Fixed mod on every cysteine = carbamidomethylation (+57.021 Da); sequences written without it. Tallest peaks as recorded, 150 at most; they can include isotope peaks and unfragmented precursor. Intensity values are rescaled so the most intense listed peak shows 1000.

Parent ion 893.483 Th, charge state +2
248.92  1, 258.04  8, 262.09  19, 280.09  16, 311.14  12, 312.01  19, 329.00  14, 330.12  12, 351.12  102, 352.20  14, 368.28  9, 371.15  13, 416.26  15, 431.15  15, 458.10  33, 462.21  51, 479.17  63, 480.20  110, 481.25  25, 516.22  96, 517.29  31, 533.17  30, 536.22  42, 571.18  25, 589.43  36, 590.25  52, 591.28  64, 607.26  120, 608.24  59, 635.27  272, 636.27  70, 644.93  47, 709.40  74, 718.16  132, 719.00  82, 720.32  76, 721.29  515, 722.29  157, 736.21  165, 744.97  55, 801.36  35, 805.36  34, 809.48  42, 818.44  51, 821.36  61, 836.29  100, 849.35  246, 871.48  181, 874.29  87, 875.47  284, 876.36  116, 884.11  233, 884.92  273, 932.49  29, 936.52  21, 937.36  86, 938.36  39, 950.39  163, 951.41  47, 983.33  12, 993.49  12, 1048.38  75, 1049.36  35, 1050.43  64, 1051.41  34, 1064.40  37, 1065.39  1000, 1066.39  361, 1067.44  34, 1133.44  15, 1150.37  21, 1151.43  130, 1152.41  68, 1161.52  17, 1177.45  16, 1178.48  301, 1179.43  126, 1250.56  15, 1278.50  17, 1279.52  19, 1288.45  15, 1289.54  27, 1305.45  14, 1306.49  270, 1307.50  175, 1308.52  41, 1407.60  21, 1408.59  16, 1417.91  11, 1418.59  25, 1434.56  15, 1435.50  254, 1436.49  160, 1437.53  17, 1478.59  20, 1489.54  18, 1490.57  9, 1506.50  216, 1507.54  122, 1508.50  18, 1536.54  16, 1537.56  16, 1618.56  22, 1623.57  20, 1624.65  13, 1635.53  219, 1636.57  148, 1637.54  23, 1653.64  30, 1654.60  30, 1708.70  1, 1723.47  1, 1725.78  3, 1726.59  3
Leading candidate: R(+6)STQGVTLTDLQEAEK(+4)
Estimated confidence: 0.99
Other possibilities: n/a
Elemental formula: C67[13C]6H122[2H]4N22O29; Theoretical neutral mass: 1784.9513 Da; Explained intensity: 68%; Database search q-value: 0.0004; Source protein: Protein phosphatase 1 regulatory subunit 12A (PPP1R12A, O14974); Position in protein: 694-709; Measured neutral mass: 1784.951 Da; Order not fixed by the main ion series: R1-Q4, E13-A14
Peak identities: 480.20: y4; 721.29: y6; 836.29: y7; 937.36: y8; 1050.43: y9; 1151.43: y10; 1307.50: y12; 479.17: b4; 536.22: b5; 635.27: b6; 736.21: b7; 849.35: b8; 950.39: b9; 1065.39: b10; 1178.48: b11; 1306.49: b12; 1506.50: b14; 1635.53: b15; 932.49: b9-H2O; 1048.38: b10-NH3; 1618.56: b15-NH3; 607.26: a6; 821.36: a8; 1407.60: a13; 351.12: y3 or b3; 1435.50: y13 or b13; 884.11: parent-H2O++; 481.25: y4 M+1; 636.27: b6 M+1; 722.29: y6 M+1; 938.36: y8 M+1; 951.41: b9 M+1; 1049.36: b10-NH3 M+1; 1051.41: y9 M+1; 1066.39: b10 M+1; 1152.41: y10 M+1; 1179.43: b11 M+1; 1308.52: y12 M+1; 1507.54: b14 M+1; 1636.57: b15 M+1

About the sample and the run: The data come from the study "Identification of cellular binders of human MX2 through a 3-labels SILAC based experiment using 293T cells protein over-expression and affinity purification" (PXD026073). Source organism: Homo sapiens. Conditions of this sample: strain: 293T; material: cell lysate; extract: streptavidin affinity purification. The proteins were cleaved with trypsin. The spectra were recorded on LTQ Orbitrap Velos. Low-resolution MS/MS; allow 0.5 m/z on fragment masses.